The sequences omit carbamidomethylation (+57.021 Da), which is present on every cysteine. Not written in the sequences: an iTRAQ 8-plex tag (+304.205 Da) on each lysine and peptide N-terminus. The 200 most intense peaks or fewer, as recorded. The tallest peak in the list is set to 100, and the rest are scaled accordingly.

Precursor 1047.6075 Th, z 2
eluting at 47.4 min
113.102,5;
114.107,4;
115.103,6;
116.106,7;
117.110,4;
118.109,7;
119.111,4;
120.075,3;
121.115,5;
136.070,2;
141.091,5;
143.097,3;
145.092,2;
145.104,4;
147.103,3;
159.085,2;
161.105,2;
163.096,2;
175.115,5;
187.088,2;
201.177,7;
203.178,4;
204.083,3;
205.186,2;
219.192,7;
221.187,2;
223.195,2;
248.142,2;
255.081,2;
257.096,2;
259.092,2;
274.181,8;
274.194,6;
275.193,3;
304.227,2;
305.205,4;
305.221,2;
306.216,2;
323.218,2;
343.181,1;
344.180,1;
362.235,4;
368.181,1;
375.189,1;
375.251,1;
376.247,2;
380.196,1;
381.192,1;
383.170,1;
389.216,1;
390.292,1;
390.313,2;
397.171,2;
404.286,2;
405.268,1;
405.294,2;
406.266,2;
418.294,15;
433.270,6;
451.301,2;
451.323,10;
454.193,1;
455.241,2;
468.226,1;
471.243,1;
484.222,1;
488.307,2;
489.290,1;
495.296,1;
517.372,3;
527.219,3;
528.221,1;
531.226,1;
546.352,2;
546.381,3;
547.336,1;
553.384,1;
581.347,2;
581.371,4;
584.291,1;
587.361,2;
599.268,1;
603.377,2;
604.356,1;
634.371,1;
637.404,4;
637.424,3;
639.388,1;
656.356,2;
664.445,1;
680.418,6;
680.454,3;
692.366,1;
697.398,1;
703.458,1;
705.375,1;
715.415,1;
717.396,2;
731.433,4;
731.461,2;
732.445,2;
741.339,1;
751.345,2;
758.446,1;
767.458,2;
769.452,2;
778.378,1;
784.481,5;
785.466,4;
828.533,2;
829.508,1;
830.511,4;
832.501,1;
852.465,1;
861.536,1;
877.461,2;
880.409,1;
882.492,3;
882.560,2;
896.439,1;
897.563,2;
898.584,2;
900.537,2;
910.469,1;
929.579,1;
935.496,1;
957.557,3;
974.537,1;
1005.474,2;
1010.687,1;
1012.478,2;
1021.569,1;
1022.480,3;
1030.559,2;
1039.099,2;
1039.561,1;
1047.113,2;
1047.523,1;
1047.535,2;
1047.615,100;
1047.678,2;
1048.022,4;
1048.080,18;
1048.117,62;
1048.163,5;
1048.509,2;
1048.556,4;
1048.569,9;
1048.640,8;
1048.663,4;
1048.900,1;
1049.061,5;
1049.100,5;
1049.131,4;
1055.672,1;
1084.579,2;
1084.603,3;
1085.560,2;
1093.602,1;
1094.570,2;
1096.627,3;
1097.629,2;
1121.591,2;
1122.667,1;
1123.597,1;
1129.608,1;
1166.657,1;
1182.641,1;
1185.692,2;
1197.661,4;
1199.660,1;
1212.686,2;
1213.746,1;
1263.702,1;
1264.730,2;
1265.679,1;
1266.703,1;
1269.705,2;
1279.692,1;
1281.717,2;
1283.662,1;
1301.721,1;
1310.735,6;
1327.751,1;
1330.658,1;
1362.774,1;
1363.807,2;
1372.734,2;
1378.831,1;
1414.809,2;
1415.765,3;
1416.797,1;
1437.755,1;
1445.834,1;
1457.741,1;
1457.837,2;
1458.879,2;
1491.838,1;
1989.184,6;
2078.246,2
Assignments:
451.32,y1
637.40,y2
784.48,y3
897.56,y4
1212.69,y7
1327.75,y8
418.29,b1
581.37,b2
680.42,b3
767.46,b4
882.49,b5
1084.58,b7
1197.66,b8
1310.74,b9
390.31,a1
1039.10,p-NH3^2+
113.10,reporter ion
114.11,reporter ion
115.10,reporter ion
116.11,reporter ion
117.11,reporter ion
118.11,reporter ion
119.11,reporter ion
121.12,reporter ion
Best match: IYVSDSDILFWK, probability 99%
Formula: C86[13C]14H152N20[15N]2O26
Share of listed intensity explained: 17%
Source protein: Beta-galactosidase (Ahy_B03g068786, A0A445AAT1)
Species: Arachis hypogaea

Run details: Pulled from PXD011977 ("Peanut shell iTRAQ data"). The sample material stems from Arachis hypogaea. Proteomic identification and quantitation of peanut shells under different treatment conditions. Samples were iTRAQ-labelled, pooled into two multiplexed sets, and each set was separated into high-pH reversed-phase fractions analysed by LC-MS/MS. Recorded for this sample: run type: fraction series; material: shell; extract: high-pH reversed-phase peptide fraction; itraq channels: mixed treatment conditions. Protease used: trypsin. MS/MS acquired on TripleTOF 5600.